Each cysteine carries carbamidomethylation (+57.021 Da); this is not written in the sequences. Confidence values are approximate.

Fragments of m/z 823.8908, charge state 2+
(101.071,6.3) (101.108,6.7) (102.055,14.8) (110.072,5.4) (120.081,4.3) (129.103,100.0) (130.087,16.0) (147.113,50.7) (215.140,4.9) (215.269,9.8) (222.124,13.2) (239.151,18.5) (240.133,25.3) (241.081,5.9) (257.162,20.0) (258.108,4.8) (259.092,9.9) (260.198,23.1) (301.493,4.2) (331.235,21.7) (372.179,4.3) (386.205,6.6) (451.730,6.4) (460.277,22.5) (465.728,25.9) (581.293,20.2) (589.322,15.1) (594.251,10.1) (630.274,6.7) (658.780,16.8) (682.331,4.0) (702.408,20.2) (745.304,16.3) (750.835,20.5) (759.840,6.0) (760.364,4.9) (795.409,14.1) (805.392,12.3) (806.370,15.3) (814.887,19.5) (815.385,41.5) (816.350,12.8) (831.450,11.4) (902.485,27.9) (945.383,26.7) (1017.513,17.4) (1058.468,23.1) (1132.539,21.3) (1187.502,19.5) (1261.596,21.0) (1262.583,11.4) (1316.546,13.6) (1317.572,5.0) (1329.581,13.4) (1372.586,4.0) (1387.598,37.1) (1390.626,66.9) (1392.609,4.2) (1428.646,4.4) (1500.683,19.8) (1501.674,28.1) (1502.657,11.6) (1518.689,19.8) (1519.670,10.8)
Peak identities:
147.11,y1
260.20,y2
331.24,y3
460.28,y4
589.32,y5
702.41,y6
831.45,y7
902.49,y8
1017.51,y9
1132.54,y10
1261.60,y11
1390.63,y12
1518.69,y13
759.84,y13++
257.16,b2
386.21,b3
630.27,b5
745.30,b6
816.35,b7
945.38,b8
1058.47,b9
1187.50,b10
594.25,b10++
1316.55,b11
658.78,b11++
1387.60,b12
1500.68,b13
750.84,b13++
129.10,y1-H2O
130.09,y1-NH3
1501.67,y13-NH3
239.15,b2-H2O
240.13,b2-NH3
101.11,a1
814.89,prec-H2O++
815.39,prec-NH3++
241.08,int(EE-H2O)
258.11,int(QE)
259.09,int(EE)
372.18,int(ELE)
101.07,immonium Q
102.06,immonium E
Top candidate: KQEEDDAELEEAIK 99%
Modified residues: none | Formula: C68H111N17O30 | Monoisotopic mass: 1645.7683 Da | Intensity explained: 81% | Species: Gallus gallus | Order taken from the database: none

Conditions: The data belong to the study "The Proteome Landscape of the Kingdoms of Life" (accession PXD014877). Sample conditions: organism: Gallus gallus; fraction: high-pH fraction 7. Digestion enzyme: trypsin. Instrument and fragmentation method: Q Exactive, HCD.